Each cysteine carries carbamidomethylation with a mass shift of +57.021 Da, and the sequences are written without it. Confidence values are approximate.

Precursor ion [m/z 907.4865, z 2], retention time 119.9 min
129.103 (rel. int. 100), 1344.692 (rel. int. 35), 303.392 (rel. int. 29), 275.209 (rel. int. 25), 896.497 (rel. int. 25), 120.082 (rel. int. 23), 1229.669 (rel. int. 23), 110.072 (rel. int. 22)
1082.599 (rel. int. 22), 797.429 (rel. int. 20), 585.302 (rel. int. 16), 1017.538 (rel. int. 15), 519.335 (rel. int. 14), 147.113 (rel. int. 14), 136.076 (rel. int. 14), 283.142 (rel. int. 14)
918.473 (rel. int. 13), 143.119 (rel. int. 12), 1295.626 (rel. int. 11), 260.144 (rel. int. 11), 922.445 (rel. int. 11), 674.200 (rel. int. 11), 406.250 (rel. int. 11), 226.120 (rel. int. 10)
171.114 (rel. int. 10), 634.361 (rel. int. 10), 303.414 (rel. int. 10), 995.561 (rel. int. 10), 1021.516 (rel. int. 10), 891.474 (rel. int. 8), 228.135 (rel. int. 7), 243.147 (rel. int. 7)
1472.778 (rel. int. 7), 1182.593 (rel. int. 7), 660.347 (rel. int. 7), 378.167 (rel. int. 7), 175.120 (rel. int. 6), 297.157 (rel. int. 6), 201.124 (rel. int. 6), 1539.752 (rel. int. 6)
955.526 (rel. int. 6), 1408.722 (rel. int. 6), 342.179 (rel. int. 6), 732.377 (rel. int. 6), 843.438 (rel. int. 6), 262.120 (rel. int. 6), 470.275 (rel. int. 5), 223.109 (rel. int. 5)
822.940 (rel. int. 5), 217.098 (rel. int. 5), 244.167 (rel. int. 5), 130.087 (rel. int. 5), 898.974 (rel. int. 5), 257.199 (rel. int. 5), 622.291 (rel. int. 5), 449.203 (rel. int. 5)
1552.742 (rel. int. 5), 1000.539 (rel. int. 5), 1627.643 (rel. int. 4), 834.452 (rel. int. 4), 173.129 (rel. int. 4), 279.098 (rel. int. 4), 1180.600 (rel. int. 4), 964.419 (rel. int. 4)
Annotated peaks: 147.113 y1 +K, 275.209 y2 +K, 406.250 y3 +M, 519.335 y4 +L, 634.361 y5 +D, 797.429 y6 +Y, 896.497 y7 +V, 995.561 y8 +V, 1082.599 y9 +S, 1229.669 y10 +F, 1344.692 y11 +D, 1472.778 y12 +K, 171.114 b2 +GL, 228.135 b3 +G, 342.179 b4 +N, 470.275 b5 +K, 585.302 b6 +D, 732.377 b7 +F, 918.473 b9 +SV, 1017.538 b10 +V, 1180.600 b11 +Y, 1295.626 b12 +D, 1408.722 b13 +L, 1539.752 b14 +M, 129.103 y1-H2O, 130.087 y1-NH3, 257.199 y2-H2O, 143.119 a2, 898.974 prec-NH3 2+, 243.147 int NK, 260.144 int MK, 279.098 int YD, 378.167 int VYD, 449.203 int DFSV, 120.082 imm(F), 136.076 imm(Y)
Potential peptides:
#1 GLGNKDFSVVYDLMKK: very strong
Theoretical neutral mass: 1812.9444 Da | Explained intensity: 69% | Backbone bonds with an ion: 14 of 15 | Order not fixed by the main ion series: G1-L2

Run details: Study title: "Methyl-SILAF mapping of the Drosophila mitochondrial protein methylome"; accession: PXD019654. The sample derives from Drosophila melanogaster. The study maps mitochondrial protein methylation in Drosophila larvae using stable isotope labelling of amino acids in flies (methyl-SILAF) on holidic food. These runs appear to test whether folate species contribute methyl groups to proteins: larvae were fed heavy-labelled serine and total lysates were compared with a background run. The digest was prepared with trypsin. Precursors were fragmented using HCD.